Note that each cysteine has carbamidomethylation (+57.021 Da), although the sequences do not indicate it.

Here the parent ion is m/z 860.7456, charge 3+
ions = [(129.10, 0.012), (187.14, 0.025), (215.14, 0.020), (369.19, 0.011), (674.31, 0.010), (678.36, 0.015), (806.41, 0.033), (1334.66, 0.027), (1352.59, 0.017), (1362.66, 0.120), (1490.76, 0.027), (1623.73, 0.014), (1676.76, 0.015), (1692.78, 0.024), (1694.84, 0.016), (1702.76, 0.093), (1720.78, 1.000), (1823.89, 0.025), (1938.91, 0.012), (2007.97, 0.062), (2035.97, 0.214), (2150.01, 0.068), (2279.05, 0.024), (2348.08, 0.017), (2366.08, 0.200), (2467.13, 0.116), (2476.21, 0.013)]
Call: ITSENPDEGFKPSSGT(fo)VQELNFR
Conf.: 40%
Alternative assignments: ITSENPDEGFKPSS(fo)GTVQELNFR [25%]; ITSENPDEGFKPS(fo)SGTVQELNFR [25%]
Observed mass: 2579.215 Da
Annotation, assuming the first:
187.14 → a2
215.14 → b2
674.31 → internal PDEGFK
678.36 → y5
806.41 → y6
1362.66 → y12
1490.76 → y13
1694.84 → y15
1823.89 → y16
1938.91 → y17
2035.97 → y18
2150.01 → y19
2279.05 → y20
2348.08 → y21-H2O
2366.08 → y21
2467.13 → y22

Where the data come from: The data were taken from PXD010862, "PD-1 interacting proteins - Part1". The origin of the sample is Mus musculus. Sample conditions: material: CD4+ effector T cells; extract: Strep-Tactin affinity purification of PD-1 complexes. Proteolysis was carried out with trypsin. Instrument | Orbitrap Fusion Lumos. The software merged each recognised isotope cluster into one peak at charge 1.